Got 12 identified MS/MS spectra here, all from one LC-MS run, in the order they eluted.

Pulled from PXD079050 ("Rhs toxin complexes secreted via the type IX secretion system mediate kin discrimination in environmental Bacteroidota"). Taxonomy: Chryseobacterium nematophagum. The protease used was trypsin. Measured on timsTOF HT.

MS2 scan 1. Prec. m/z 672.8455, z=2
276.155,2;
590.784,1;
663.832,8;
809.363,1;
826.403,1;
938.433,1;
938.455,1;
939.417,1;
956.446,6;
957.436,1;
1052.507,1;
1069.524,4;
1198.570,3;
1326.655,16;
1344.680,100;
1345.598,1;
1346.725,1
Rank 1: QLERDNAELEK, 90%
PTMs: none
Chemical formula: C55H93N17O22
Bonds covered: 3 of 10
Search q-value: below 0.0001
Neutral mass: 1343.676 Da
Assignments:
276.155,2 y2;
590.784,1 b10-H2O^2;
663.832,8 p-H2O^2;
809.363,1 unassigned;
826.403,1 unassigned;
938.433,1 b8-H2O;
938.455,1 unassigned;
939.417,1 b8-NH3;
956.446,6 b8;
957.436,1 unassigned;
1052.507,1 b9-NH3;
1069.524,4 b9;
1198.570,3 b10;
1326.655,16 unassigned;
1344.680,100 p;
1345.598,1 unassigned;
1346.725,1 unassigned

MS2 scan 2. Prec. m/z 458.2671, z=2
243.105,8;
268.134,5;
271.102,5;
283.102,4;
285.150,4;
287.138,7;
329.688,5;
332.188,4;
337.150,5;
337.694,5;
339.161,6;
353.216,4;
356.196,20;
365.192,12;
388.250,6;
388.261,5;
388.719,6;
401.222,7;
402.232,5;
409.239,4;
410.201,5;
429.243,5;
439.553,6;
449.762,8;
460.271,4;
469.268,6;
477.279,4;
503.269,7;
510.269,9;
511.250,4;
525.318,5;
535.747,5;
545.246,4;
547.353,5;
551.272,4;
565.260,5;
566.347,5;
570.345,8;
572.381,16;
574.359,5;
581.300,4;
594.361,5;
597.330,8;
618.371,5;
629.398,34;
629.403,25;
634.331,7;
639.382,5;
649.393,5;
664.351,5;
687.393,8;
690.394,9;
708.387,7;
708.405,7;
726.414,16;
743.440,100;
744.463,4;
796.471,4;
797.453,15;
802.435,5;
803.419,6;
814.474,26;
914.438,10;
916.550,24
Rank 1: TANGIAIQK, 99%
PTMs: none
Chemical formula: C39H70N12O13
Bonds covered: 5 of 8
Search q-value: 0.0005
Neutral mass: 914.520 Da
Assignments:
243.105,8 unassigned;
268.134,5 unassigned;
271.102,5 unassigned;
283.102,4 unassigned;
285.150,4 unassigned;
287.138,7 b3;
329.688,5 unassigned;
332.188,4 unassigned;
337.150,5 unassigned;
337.694,5 unassigned;
339.161,6 unassigned;
353.216,4 unassigned;
356.196,20 int. ANGI;
365.192,12 unassigned;
388.250,6 unassigned;
388.261,5 y3;
388.719,6 unassigned;
401.222,7 unassigned;
402.232,5 unassigned;
409.239,4 unassigned;
410.201,5 unassigned;
429.243,5 unassigned;
439.553,6 unassigned;
449.762,8 p-NH3^2;
460.271,4 unassigned;
469.268,6 unassigned;
477.279,4 unassigned;
503.269,7 unassigned;
510.269,9 b6-H2O;
511.250,4 b6-NH3;
525.318,5 unassigned;
535.747,5 unassigned;
545.246,4 unassigned;
547.353,5 unassigned;
551.272,4 unassigned;
565.260,5 unassigned;
566.347,5 unassigned;
570.345,8 unassigned;
572.381,16 y5;
574.359,5 unassigned;
581.300,4 unassigned;
594.361,5 unassigned;
597.330,8 unassigned;
618.371,5 unassigned;
629.398,34 y6;
629.403,25 unassigned;
634.331,7 unassigned;
639.382,5 unassigned;
649.393,5 unassigned;
664.351,5 unassigned;
687.393,8 unassigned;
690.394,9 unassigned;
708.387,7 unassigned;
708.405,7 unassigned;
726.414,16 y7-NH3;
743.440,100 y7;
744.463,4 unassigned;
796.471,4 unassigned;
797.453,15 y8-NH3;
802.435,5 unassigned;
803.419,6 unassigned;
814.474,26 y8;
914.438,10 unassigned;
916.550,24 unassigned

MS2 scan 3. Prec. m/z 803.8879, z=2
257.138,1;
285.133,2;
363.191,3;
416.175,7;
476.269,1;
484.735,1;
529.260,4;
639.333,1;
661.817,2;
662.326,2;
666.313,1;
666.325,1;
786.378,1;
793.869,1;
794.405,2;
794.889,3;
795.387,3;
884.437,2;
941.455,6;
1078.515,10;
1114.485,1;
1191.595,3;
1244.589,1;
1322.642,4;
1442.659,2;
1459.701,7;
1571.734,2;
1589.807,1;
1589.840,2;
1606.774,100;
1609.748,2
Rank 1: FHMIHGSASYLSEK, 99%
PTMs: none
Chemical formula: C72H107N19O21S
Bonds covered: 9 of 13
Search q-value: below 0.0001
Neutral mass: 1605.761 Da
Assignments:
257.138,1 a2;
285.133,2 b2;
363.191,3 y3;
416.175,7 b3;
476.269,1 y4;
484.735,1 unassigned;
529.260,4 b4;
639.333,1 y5;
661.817,2 y12^2;
662.326,2 unassigned;
666.313,1 b5;
666.325,1 unassigned;
786.378,1 unassigned;
793.869,1 unassigned;
794.405,2 unassigned;
794.889,3 p-H2O^2;
795.387,3 p-H2O^2 13C;
884.437,2 y8;
941.455,6 y9;
1078.515,10 y10;
1114.485,1 unassigned;
1191.595,3 y11;
1244.589,1 b11;
1322.642,4 y12;
1442.659,2 b13-H2O;
1459.701,7 y13;
1571.734,2 unassigned;
1589.807,1 unassigned;
1589.840,2 unassigned;
1606.774,100 p;
1609.748,2 unassigned

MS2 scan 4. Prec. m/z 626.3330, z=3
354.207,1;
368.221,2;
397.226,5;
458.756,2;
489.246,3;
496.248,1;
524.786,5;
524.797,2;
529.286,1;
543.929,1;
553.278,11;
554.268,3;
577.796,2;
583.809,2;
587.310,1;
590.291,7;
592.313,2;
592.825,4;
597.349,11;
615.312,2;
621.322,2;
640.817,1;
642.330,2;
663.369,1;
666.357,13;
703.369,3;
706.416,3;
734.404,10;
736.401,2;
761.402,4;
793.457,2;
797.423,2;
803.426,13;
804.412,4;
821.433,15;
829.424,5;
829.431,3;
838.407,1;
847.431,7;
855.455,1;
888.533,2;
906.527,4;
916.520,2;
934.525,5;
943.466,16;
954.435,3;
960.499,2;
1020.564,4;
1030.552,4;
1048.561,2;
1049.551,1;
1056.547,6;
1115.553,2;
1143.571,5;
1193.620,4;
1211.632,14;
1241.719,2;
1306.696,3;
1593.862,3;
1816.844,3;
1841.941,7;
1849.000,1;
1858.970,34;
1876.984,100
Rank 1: GRVIGNHSINYLGGYTR, 99%
PTMs: none
Chemical formula: C82H129N27O24
Bonds covered: 8 of 16
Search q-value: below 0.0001
Neutral mass: 1875.977 Da
Assignments:
354.207,1 unassigned;
368.221,2 unassigned;
397.226,5 unassigned;
458.756,2 b9-H2O^2;
489.246,3 unassigned;
496.248,1 y4;
524.786,5 b10^2;
524.797,2 unassigned;
529.286,1 unassigned;
543.929,1 unassigned;
553.278,11 y5;
554.268,3 unassigned;
577.796,2 unassigned;
583.809,2 unassigned;
587.310,1 unassigned;
590.291,7 unassigned;
592.313,2 unassigned;
592.825,4 unassigned;
597.349,11 b6;
615.312,2 unassigned;
621.322,2 unassigned;
640.817,1 y11^2;
642.330,2 unassigned;
663.369,1 unassigned;
666.357,13 y6;
703.369,3 unassigned;
706.416,3 unassigned;
734.404,10 b7;
736.401,2 unassigned;
761.402,4 unassigned;
793.457,2 unassigned;
797.423,2 unassigned;
803.426,13 b8-H2O;
804.412,4 b8-NH3;
821.433,15 b8;
829.424,5 y7;
829.431,3 unassigned;
838.407,1 unassigned;
847.431,7 unassigned;
855.455,1 unassigned;
888.533,2 unassigned;
906.527,4 a9;
916.520,2 b9-H2O;
934.525,5 b9;
943.466,16 y8;
954.435,3 unassigned;
960.499,2 unassigned;
1020.564,4 a10;
1030.552,4 b10-H2O;
1048.561,2 b10;
1049.551,1 unassigned;
1056.547,6 y9;
1115.553,2 unassigned;
1143.571,5 y10;
1193.620,4 b11-H2O;
1211.632,14 b11;
1241.719,2 unassigned;
1306.696,3 b12-H2O;
1593.862,3 unassigned;
1816.844,3 unassigned;
1841.941,7 unassigned;
1849.000,1 unassigned;
1858.970,34 unassigned;
1876.984,100 p

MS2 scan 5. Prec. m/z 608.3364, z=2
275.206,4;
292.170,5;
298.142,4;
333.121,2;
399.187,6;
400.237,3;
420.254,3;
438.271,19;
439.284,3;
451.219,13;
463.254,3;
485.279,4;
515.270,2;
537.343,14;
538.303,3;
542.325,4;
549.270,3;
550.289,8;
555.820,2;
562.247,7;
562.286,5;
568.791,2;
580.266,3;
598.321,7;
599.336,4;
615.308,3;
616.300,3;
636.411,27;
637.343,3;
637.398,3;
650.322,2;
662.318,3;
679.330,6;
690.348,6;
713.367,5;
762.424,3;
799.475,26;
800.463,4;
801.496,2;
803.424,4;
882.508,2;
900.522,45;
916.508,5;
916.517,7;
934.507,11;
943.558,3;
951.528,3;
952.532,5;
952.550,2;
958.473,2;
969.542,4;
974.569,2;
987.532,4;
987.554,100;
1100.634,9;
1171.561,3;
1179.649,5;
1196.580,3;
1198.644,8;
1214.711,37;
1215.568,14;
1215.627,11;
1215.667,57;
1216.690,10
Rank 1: DLSTYVVYKK, 99%
PTMs: none
Chemical formula: C57H90N12O17
Bonds covered: 8 of 9
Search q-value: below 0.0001
Neutral mass: 1214.658 Da
Assignments:
275.206,4 y2;
292.170,5 unassigned;
298.142,4 b3-H2O;
333.121,2 unassigned;
399.187,6 b4-H2O;
400.237,3 y6^2;
420.254,3 unassigned;
438.271,19 y3;
439.284,3 unassigned;
451.219,13 int. STYV;
463.254,3 int. TYVV;
485.279,4 y8-H2O^2;
515.270,2 unassigned;
537.343,14 y4;
538.303,3 unassigned;
542.325,4 unassigned;
549.270,3 unassigned;
550.289,8 unassigned;
555.820,2 unassigned;
562.247,7 b5-H2O;
562.286,5 unassigned;
568.791,2 unassigned;
580.266,3 b5;
598.321,7 unassigned;
599.336,4 p-H2O^2;
615.308,3 unassigned;
616.300,3 unassigned;
636.411,27 y5;
637.343,3 unassigned;
637.398,3 unassigned;
650.322,2 unassigned;
662.318,3 unassigned;
679.330,6 b6;
690.348,6 unassigned;
713.367,5 unassigned;
762.424,3 unassigned;
799.475,26 y6;
800.463,4 unassigned;
801.496,2 unassigned;
803.424,4 unassigned;
882.508,2 y7-H2O;
900.522,45 y7;
916.508,5 unassigned;
916.517,7 unassigned;
934.507,11 unassigned;
943.558,3 unassigned;
951.528,3 unassigned;
952.532,5 unassigned;
952.550,2 unassigned;
958.473,2 unassigned;
969.542,4 y8-H2O;
974.569,2 unassigned;
987.532,4 unassigned;
987.554,100 y8;
1100.634,9 y9;
1171.561,3 unassigned;
1179.649,5 unassigned;
1196.580,3 unassigned;
1198.644,8 unassigned;
1214.711,37 unassigned;
1215.568,14 unassigned;
1215.627,11 unassigned;
1215.667,57 p;
1216.690,10 unassigned

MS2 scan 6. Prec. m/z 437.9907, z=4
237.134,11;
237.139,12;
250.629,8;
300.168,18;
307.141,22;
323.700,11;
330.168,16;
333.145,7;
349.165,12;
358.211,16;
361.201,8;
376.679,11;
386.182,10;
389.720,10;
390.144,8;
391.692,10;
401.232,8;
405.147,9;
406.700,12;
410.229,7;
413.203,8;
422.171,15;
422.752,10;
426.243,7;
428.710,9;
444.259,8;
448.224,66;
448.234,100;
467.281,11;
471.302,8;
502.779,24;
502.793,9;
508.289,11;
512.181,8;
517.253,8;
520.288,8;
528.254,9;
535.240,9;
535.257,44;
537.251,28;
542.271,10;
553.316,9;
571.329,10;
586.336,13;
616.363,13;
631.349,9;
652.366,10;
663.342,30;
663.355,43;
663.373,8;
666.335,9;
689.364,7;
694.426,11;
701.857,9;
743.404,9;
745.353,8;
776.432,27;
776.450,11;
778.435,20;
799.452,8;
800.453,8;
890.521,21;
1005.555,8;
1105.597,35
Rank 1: VHPNPVTDILKIDC[+57.0215]K, 99%
PTMs: carbamidomethylation on C14
Chemical formula: C77H129N21O23S
Bonds covered: 9 of 14
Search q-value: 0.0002
Protein: T9SS C-terminal target domain-containing protein (D1632_11970, A0A3M7L6I6)
Neutral mass: 1747.934 Da
Assignments:
237.134,11 b2;
237.139,12 unassigned;
250.629,8 unassigned;
300.168,18 unassigned;
307.141,22 y2;
323.700,11 unassigned;
330.168,16 int. TDI;
333.145,7 unassigned;
349.165,12 int. HPN;
358.211,16 unassigned;
361.201,8 unassigned;
376.679,11 unassigned;
386.182,10 unassigned;
389.720,10 unassigned;
390.144,8 unassigned;
391.692,10 unassigned;
401.232,8 unassigned;
405.147,9 y3-NH3;
406.700,12 unassigned;
410.229,7 unassigned;
413.203,8 int. PVTD;
422.171,15 y3;
422.752,10 unassigned;
426.243,7 unassigned;
428.710,9 unassigned;
444.259,8 unassigned;
448.224,66 unassigned;
448.234,100 b4;
467.281,11 unassigned;
471.302,8 unassigned;
502.779,24 y8^2;
502.793,9 unassigned;
508.289,11 unassigned;
512.181,8 unassigned;
517.253,8 y4-H2O;
520.288,8 unassigned;
528.254,9 b5-NH3;
535.240,9 unassigned;
535.257,44 y4;
537.251,28 unassigned;
542.271,10 unassigned;
553.316,9 unassigned;
571.329,10 unassigned;
586.336,13 unassigned;
616.363,13 unassigned;
631.349,9 unassigned;
652.366,10 unassigned;
663.342,30 unassigned;
663.355,43 y5;
663.373,8 unassigned;
666.335,9 unassigned;
689.364,7 unassigned;
694.426,11 unassigned;
701.857,9 unassigned;
743.404,9 unassigned;
745.353,8 unassigned;
776.432,27 y6;
776.450,11 unassigned;
778.435,20 unassigned;
799.452,8 unassigned;
800.453,8 unassigned;
890.521,21 unassigned;
1005.555,8 unassigned;
1105.597,35 y9

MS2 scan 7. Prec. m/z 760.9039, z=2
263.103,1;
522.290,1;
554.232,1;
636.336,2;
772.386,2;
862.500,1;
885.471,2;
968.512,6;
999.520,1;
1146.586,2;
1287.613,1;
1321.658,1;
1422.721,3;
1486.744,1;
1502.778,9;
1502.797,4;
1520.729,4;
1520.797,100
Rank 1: KATQDDLINFLDK, 90%
PTMs: none
Chemical formula: C67H109N17O23
Bonds covered: 6 of 12
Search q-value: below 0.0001
Neutral mass: 1519.793 Da
Assignments:
263.103,1 unassigned;
522.290,1 y4;
554.232,1 unassigned;
636.336,2 y5;
772.386,2 b7;
862.500,1 y7;
885.471,2 b8;
968.512,6 unassigned;
999.520,1 b9;
1146.586,2 b10;
1287.613,1 unassigned;
1321.658,1 y11;
1422.721,3 unassigned;
1486.744,1 unassigned;
1502.778,9 unassigned;
1502.797,4 unassigned;
1520.729,4 unassigned;
1520.797,100 p

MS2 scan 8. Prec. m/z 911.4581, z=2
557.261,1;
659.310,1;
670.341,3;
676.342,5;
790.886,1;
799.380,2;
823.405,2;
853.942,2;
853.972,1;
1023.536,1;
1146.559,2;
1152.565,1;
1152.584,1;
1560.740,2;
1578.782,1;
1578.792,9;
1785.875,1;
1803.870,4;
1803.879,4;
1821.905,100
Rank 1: DKPESLEISFPFNGNK, 90%
PTMs: none
Chemical formula: C82H124N20O27
Bonds covered: 7 of 15
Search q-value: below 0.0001
Protein: T9SS C-terminal target domain-containing protein (D1632_11810, A0A3M7L6U2)
Neutral mass: 1820.902 Da
Assignments:
557.261,1 b5;
659.310,1 y6-NH3;
670.341,3 b6;
676.342,5 y6;
790.886,1 unassigned;
799.380,2 b7;
823.405,2 y7;
853.942,2 y15^2;
853.972,1 unassigned;
1023.536,1 y9;
1146.559,2 b10;
1152.565,1 y10;
1152.584,1 unassigned;
1560.740,2 y14-H2O;
1578.782,1 y14;
1578.792,9 unassigned;
1785.875,1 unassigned;
1803.870,4 unassigned;
1803.879,4 unassigned;
1821.905,100 p

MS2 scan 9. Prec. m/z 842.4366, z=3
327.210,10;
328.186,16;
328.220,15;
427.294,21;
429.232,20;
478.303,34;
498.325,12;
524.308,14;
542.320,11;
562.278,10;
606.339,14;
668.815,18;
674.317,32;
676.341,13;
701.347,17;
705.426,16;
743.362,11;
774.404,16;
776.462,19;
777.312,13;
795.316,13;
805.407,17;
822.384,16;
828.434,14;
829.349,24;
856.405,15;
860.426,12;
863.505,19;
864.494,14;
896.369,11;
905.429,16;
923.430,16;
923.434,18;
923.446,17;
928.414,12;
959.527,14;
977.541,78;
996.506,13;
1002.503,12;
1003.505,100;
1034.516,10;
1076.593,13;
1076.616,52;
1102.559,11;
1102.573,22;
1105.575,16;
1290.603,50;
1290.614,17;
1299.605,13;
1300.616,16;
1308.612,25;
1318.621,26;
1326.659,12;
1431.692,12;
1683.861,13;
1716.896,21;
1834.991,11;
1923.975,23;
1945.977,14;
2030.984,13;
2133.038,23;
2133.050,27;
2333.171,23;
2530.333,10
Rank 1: VDILTTETM[+15.9949]TNTLVNSAQVFAIK, 90%
PTMs: oxidation on M9
Chemical formula: C110H185N27O38S
Bonds covered: 8 of 22
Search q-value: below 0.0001
Neutral mass: 2524.288 Da
Assignments:
327.210,10 unassigned;
328.186,16 b3;
328.220,15 int. ILT;
427.294,21 unassigned;
429.232,20 unassigned;
478.303,34 y4;
498.325,12 unassigned;
524.308,14 b5-H2O;
542.320,11 b5;
562.278,10 unassigned;
606.339,14 unassigned;
668.815,18 unassigned;
674.317,32 unassigned;
676.341,13 unassigned;
701.347,17 unassigned;
705.426,16 y6;
743.362,11 unassigned;
774.404,16 unassigned;
776.462,19 y7;
777.312,13 unassigned;
795.316,13 unassigned;
805.407,17 unassigned;
822.384,16 unassigned;
828.434,14 unassigned;
829.349,24 unassigned;
856.405,15 unassigned;
860.426,12 unassigned;
863.505,19 y8;
864.494,14 unassigned;
896.369,11 unassigned;
905.429,16 unassigned;
923.430,16 unassigned;
923.434,18 unassigned;
923.446,17 unassigned;
928.414,12 unassigned;
959.527,14 y9-H2O;
977.541,78 y9;
996.506,13 unassigned;
1002.503,12 unassigned;
1003.505,100 unassigned;
1034.516,10 y19-NH3^2;
1076.593,13 unassigned;
1076.616,52 y10;
1102.559,11 unassigned;
1102.573,22 unassigned;
1105.575,16 unassigned;
1290.603,50 unassigned;
1290.614,17 unassigned;
1299.605,13 unassigned;
1300.616,16 unassigned;
1308.612,25 unassigned;
1318.621,26 b12-H2O;
1326.659,12 unassigned;
1431.692,12 b13-H2O;
1683.861,13 unassigned;
1716.896,21 unassigned;
1834.991,11 unassigned;
1923.975,23 unassigned;
1945.977,14 unassigned;
2030.984,13 b19-NH3;
2133.038,23 unassigned;
2133.050,27 unassigned;
2333.171,23 unassigned;
2530.333,10 unassigned

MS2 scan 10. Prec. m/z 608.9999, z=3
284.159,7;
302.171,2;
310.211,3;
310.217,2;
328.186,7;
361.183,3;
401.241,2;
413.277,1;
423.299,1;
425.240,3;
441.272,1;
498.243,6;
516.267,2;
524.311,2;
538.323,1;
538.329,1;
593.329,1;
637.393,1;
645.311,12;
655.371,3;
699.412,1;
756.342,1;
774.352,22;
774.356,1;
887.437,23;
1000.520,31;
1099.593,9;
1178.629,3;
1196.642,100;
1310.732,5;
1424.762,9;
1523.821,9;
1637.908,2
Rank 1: STLVDIPVLLEFHGER, 99%
PTMs: none
Chemical formula: C83H133N21O25
Bonds covered: 11 of 15
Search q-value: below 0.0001
Protein: PorT family protein (D1632_08980, A0A3M7LCG6)
Neutral mass: 1823.978 Da
Assignments:
284.159,7 b3-H2O;
302.171,2 b3;
310.211,3 int. IPV;
310.217,2 unassigned;
328.186,7 int. LVD;
361.183,3 y3;
401.241,2 b4;
413.277,1 unassigned;
423.299,1 int. IPVL;
425.240,3 int. VDIP;
441.272,1 int. LVDI;
498.243,6 y4;
516.267,2 b5;
524.311,2 unassigned;
538.323,1 unassigned;
538.329,1 unassigned;
593.329,1 unassigned;
637.393,1 unassigned;
645.311,12 y5;
655.371,3 y11^2;
699.412,1 int. PVLLEF;
756.342,1 y6-H2O;
774.352,22 y6;
774.356,1 unassigned;
887.437,23 y7;
1000.520,31 y8;
1099.593,9 y9;
1178.629,3 y10-H2O;
1196.642,100 y10;
1310.732,5 unassigned;
1424.762,9 y12;
1523.821,9 y13;
1637.908,2 unassigned

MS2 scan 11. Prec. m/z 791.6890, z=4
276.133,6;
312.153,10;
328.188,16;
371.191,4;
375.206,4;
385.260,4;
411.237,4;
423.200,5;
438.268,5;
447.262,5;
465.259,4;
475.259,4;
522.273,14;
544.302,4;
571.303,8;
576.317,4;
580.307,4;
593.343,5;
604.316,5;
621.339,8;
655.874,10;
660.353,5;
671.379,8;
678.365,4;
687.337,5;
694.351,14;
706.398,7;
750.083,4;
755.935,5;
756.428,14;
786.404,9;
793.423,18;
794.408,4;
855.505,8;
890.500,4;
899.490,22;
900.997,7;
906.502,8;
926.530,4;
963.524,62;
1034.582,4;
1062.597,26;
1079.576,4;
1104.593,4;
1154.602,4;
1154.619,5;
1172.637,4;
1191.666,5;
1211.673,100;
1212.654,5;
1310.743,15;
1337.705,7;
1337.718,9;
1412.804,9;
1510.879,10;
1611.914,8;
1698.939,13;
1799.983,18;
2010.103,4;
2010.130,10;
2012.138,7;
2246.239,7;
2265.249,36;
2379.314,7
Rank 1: VLDFPVDLPTGPITSTVTVPSTAVENKPLR, 99%
PTMs: none
Chemical formula: C143H235N35O45
Bonds covered: 17 of 29
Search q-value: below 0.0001
Neutral mass: 3162.727 Da
Assignments:
276.133,6 unassigned;
312.153,10 unassigned;
328.188,16 b3;
371.191,4 unassigned;
375.206,4 unassigned;
385.260,4 y3;
411.237,4 unassigned;
423.200,5 unassigned;
438.268,5 unassigned;
447.262,5 a4;
465.259,4 unassigned;
475.259,4 b4;
522.273,14 unassigned;
544.302,4 unassigned;
571.303,8 unassigned;
576.317,4 unassigned;
580.307,4 unassigned;
593.343,5 unassigned;
604.316,5 unassigned;
621.339,8 unassigned;
655.874,10 y12^2;
660.353,5 unassigned;
671.379,8 b6;
678.365,4 unassigned;
687.337,5 unassigned;
694.351,14 unassigned;
706.398,7 y13^2;
750.083,4 unassigned;
755.935,5 y14^2;
756.428,14 y6;
786.404,9 b7;
793.423,18 unassigned;
794.408,4 unassigned;
855.505,8 y7;
890.500,4 unassigned;
899.490,22 b8;
900.997,7 unassigned;
906.502,8 unassigned;
926.530,4 y8;
963.524,62 unassigned;
1034.582,4 unassigned;
1062.597,26 unassigned;
1079.576,4 b10-H2O;
1104.593,4 unassigned;
1154.602,4 b11;
1154.619,5 unassigned;
1172.637,4 unassigned;
1191.666,5 unassigned;
1211.673,100 y11;
1212.654,5 unassigned;
1310.743,15 y12;
1337.705,7 unassigned;
1337.718,9 unassigned;
1412.804,9 unassigned;
1510.879,10 y14;
1611.914,8 y15;
1698.939,13 y16;
1799.983,18 y17;
2010.103,4 unassigned;
2010.130,10 y19;
2012.138,7 unassigned;
2246.239,7 unassigned;
2265.249,36 y22;
2379.314,7 unassigned
Likely interfering peptide: VFFQVGLVNEYLR, 2+, precursor 792.44. Ions: b4 522.273, y4 580.307, b5 621.339, b6 678.365, y5 694.351, y6 793.423, y7 906.502, y8 963.524, y9 1062.597, y11 1337.718

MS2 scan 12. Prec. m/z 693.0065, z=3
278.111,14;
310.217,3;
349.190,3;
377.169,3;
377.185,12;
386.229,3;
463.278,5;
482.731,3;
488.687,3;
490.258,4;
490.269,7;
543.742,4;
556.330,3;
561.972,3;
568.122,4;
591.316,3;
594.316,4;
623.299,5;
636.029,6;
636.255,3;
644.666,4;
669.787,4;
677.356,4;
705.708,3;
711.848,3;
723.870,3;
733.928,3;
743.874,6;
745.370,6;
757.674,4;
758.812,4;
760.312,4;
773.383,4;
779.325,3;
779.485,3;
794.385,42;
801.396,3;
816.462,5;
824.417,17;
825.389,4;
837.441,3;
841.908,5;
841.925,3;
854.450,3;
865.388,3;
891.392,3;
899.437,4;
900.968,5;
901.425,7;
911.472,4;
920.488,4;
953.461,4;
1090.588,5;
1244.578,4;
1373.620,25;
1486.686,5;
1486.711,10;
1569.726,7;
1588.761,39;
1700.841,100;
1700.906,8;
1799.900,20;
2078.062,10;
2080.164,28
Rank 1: GGYVITIEDYEKDVFNSK, 90%
PTMs: none
Chemical formula: C94H141N21O32
Bonds covered: 8 of 17
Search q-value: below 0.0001
Neutral mass: 2075.998 Da
Assignments:
278.111,14 b3;
310.217,3 unassigned;
349.190,3 a4;
377.169,3 unassigned;
377.185,12 b4;
386.229,3 unassigned;
463.278,5 unassigned;
482.731,3 unassigned;
488.687,3 unassigned;
490.258,4 unassigned;
490.269,7 b5;
543.742,4 unassigned;
556.330,3 unassigned;
561.972,3 unassigned;
568.122,4 unassigned;
591.316,3 b6;
594.316,4 y5;
623.299,5 unassigned;
636.029,6 unassigned;
636.255,3 unassigned;
644.666,4 unassigned;
669.787,4 unassigned;
677.356,4 unassigned;
705.708,3 unassigned;
711.848,3 unassigned;
723.870,3 unassigned;
733.928,3 unassigned;
743.874,6 unassigned;
745.370,6 unassigned;
757.674,4 unassigned;
758.812,4 unassigned;
760.312,4 unassigned;
773.383,4 unassigned;
779.325,3 unassigned;
779.485,3 unassigned;
794.385,42 y13^2;
801.396,3 unassigned;
816.462,5 unassigned;
824.417,17 unassigned;
825.389,4 unassigned;
837.441,3 y7;
841.908,5 unassigned;
841.925,3 y14-H2O^2;
854.450,3 unassigned;
865.388,3 unassigned;
891.392,3 unassigned;
899.437,4 unassigned;
900.968,5 unassigned;
901.425,7 unassigned;
911.472,4 unassigned;
920.488,4 unassigned;
953.461,4 unassigned;
1090.588,5 unassigned;
1244.578,4 y10;
1373.620,25 y11;
1486.686,5 unassigned;
1486.711,10 y12;
1569.726,7 y13-H2O;
1588.761,39 unassigned;
1700.841,100 y14;
1700.906,8 unassigned;
1799.900,20 y15;
2078.062,10 unassigned;
2080.164,28 unassigned